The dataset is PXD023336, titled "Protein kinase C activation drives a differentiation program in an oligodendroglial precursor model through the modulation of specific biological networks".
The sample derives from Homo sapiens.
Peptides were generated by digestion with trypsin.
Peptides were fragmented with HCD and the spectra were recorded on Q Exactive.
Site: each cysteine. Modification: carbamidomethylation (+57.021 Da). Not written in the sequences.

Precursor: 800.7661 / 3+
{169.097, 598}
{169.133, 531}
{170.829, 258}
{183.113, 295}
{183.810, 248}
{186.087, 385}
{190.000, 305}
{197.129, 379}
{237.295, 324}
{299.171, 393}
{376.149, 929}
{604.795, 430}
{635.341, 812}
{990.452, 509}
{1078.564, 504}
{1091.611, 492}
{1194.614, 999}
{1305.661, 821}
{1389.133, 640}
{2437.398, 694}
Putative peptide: NALNIVKNDLIAKVDELTCEK
Probability correct: 0.60
Observed mass: 2399.276 Da
Fragment ions: 1305.661 y11+ | 186.087 b2+ | 299.171 b3+